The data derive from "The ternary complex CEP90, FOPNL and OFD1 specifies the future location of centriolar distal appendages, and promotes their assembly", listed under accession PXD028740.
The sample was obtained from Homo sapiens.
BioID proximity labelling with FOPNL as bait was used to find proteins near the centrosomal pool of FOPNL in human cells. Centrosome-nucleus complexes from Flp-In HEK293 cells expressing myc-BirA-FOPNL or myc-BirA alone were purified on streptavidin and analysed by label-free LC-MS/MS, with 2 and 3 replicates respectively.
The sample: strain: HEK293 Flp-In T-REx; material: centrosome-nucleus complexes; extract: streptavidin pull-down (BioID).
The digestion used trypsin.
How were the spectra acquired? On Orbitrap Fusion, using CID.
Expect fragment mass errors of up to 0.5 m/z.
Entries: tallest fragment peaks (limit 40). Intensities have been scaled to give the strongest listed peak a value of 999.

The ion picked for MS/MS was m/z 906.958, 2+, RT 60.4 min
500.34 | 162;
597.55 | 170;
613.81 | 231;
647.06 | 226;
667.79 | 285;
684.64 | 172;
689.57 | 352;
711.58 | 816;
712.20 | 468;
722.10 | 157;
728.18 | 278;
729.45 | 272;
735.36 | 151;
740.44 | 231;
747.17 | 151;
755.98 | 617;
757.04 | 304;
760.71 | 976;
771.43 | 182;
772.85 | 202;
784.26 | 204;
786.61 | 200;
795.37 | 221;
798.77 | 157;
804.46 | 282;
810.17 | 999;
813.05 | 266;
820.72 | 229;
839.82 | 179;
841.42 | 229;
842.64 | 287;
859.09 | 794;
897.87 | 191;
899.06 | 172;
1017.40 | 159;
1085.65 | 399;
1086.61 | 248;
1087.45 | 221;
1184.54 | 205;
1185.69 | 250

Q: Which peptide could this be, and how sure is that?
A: STNPTQVNGSVIDEPVR
Conf.: 99%
Alternative assignments: none

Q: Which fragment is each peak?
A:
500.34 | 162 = y4;
597.55 | 170 = ?;
613.81 | 231 = ?;
647.06 | 226 = ?;
667.79 | 285 = ?;
684.64 | 172 = ?;
689.57 | 352 = ?;
711.58 | 816 = ?;
712.20 | 468 = ?;
722.10 | 157 = ?;
728.18 | 278 = b7 or y6;
729.45 | 272 = ?;
735.36 | 151 = ?;
740.44 | 231 = ?;
747.17 | 151 = ?;
755.98 | 617 = y14^2;
757.04 | 304 = ?;
760.71 | 976 = ?;
771.43 | 182 = ?;
772.85 | 202 = ?;
784.26 | 204 = ?;
786.61 | 200 = ?;
795.37 | 221 = ?;
798.77 | 157 = ?;
804.46 | 282 = ?;
810.17 | 999 = ?;
813.05 | 266 = y15^2;
820.72 | 229 = ?;
839.82 | 179 = ?;
841.42 | 229 = ?;
842.64 | 287 = ?;
859.09 | 794 = ?;
897.87 | 191 = precursor-H2O^2;
899.06 | 172 = ?;
1017.40 | 159 = ?;
1085.65 | 399 = y10;
1086.61 | 248 = y10 iso1;
1087.45 | 221 = ?;
1184.54 | 205 = y11;
1185.69 | 250 = ?

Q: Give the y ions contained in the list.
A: y4, y10, y11, y14 and y15.

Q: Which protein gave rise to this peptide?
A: Proliferation marker protein Ki-67 (MKI67, P46013), residues 65 to 81.

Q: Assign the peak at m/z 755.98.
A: The identity of the m/z 755.98 peak is y14^2: the last 14 residues (PTQVNGSVIDEPVR), charge 2+.